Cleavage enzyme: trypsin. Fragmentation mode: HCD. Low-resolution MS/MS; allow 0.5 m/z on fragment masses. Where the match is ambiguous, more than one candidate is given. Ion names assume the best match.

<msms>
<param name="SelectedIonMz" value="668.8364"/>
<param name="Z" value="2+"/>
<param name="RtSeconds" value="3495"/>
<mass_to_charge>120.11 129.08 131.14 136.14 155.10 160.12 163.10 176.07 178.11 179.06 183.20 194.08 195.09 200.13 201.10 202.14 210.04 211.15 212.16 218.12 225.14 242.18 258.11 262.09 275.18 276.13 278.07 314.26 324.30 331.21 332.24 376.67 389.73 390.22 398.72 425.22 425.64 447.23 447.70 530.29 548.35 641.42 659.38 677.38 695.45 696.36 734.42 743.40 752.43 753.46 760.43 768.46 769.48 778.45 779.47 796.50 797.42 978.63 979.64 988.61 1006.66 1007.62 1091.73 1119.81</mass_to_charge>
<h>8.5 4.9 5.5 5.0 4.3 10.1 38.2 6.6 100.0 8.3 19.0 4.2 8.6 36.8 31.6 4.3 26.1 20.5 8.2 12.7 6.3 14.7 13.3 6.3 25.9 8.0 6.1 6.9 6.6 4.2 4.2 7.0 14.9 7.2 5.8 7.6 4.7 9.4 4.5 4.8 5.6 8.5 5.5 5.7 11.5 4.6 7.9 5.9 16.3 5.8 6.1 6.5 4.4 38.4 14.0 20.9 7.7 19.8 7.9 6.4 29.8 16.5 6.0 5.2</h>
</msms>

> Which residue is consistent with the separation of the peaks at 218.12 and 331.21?
The gap is 113.09, which matches leucine or isoleucine (L/I), residue mass 113.08.

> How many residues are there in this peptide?
Residues: 12.

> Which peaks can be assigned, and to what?
218.12 (y2 +QA); 331.21 (y3 +L); 275.18 (b2 +HH); 548.35 (b5 +GSE); 695.45 (b6 +F); 796.50 (b7 +T); 1006.66 (b9 +PL); 1119.81 (b10 +L); 200.13 (y2-H2O); 530.29 (b5-H2O); 677.38 (b6-H2O); 778.45 (b7-H2O); 768.46 (a7); 978.63 (a9); 1091.73 (a10); 120.11 (imm(F)); 696.36 (b6 13C); 779.47 (b7-H2O 13C); 797.42 (b7 13C); 1007.62 (b9 13C)

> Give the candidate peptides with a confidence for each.
1. HHGSEFTPLLQA [99%]

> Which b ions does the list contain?
b2, b5, b6, b7, b9 and b10.

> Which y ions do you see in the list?
y2 and y3.

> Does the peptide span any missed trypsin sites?
No missed cleavages.

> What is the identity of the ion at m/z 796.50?
The peak at m/z 796.50 comes from b7, that is, the first 7 residues (HHGSEFT), charge 1+.